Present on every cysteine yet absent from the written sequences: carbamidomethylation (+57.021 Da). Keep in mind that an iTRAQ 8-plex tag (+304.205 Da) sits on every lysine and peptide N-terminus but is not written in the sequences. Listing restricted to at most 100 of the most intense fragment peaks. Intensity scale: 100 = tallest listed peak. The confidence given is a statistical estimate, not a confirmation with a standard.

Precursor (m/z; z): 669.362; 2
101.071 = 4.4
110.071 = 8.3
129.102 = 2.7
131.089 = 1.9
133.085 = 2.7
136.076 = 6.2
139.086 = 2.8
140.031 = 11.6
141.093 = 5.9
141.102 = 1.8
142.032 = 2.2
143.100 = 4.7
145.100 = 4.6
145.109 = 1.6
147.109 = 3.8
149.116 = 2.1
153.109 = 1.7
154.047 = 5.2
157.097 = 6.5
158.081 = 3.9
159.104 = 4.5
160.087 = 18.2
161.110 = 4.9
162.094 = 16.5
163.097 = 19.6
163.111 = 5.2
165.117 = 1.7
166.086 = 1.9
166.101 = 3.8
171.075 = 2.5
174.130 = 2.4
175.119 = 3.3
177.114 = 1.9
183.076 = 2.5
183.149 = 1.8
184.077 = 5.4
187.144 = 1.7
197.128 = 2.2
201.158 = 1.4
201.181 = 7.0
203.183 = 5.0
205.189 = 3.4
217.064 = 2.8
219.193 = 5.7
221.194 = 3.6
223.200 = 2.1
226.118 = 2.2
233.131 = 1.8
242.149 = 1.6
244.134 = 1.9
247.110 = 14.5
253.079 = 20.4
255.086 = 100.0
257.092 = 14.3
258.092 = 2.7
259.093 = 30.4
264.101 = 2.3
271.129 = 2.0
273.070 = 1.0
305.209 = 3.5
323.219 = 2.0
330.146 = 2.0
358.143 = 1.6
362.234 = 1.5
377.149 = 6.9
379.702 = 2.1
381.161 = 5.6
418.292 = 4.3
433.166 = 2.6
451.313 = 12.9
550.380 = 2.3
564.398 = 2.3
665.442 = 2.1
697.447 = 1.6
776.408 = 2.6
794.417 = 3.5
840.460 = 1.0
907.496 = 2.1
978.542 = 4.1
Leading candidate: GTETTLALPM [50%]
Matched peaks: {"y2": 247.110, "intact tag": 305.209, "b1": 362.234, "b5-H2O": 776.408, "b5": 794.417, "b6": 907.496, "b7": 978.542}

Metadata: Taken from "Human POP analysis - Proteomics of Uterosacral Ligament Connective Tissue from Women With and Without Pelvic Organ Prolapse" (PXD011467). The sample originates from Homo sapiens. Conditions of this sample: material: uterosacral ligament connective tissue. The sample was digested using trypsin. The instrument was Q Exactive.